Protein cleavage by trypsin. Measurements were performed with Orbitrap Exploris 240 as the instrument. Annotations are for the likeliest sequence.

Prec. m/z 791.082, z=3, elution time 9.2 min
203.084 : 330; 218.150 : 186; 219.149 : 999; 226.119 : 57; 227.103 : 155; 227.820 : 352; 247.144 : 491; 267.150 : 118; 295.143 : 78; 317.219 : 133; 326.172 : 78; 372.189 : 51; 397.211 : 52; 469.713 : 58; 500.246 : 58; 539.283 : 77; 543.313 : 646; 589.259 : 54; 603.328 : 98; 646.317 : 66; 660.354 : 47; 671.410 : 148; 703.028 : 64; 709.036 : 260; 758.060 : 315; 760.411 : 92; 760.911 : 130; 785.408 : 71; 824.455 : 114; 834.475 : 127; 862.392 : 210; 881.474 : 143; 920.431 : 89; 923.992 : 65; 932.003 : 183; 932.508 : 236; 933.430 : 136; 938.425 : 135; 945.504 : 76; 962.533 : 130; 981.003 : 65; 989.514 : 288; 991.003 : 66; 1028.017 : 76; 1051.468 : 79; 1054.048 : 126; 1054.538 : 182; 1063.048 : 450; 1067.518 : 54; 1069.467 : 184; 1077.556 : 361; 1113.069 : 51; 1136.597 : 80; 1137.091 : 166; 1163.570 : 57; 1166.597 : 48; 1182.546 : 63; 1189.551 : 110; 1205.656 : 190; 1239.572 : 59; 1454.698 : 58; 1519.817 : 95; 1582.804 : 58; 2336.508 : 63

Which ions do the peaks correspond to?
218.15: y2+ +AK | 317.22: y3+ +V | 543.31: y5+ +PE | 671.41: y6+ +K | 834.48: y7+ +Y | 962.53: y8+ +Q | 1077.56: y9+ +D | 539.28: y9++ | 1205.66: y10+ +K | 603.33: y10++ | 1519.82: y13+ +SNI | 760.41: y13++ | 824.46: y14++ +K | 881.47: y15++ +N | 932.00: y16++ +T | 989.51: y17++ +D | 1063.05: y18++ +F | 709.04: y18+++ | 1136.60: y19++ +F | 758.06: y19+++ | 247.14: b2+ +VF | 1166.60: b10+ | 1028.02: b17++ | 1113.07: b19++ +VA | 945.50: y8-NH3+ | 981.00: y17-NH3++ | 1054.05: y18-H2O++ | 1054.54: y18-NH3++ | 219.15: a2+ | 785.41: prec-NH3+++ | 227.10: internal PE | 267.15: internal FF-CO | 295.14: internal FF | 326.17: internal PEV | 372.19: internal KDQ | 397.21: internal PEVA | 760.91: y13++ 13C | 932.51: y16++ 13C | 1137.09: y19++ 13C

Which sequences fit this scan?
VFFDTNKSNIKDQYKPEVAK - 99%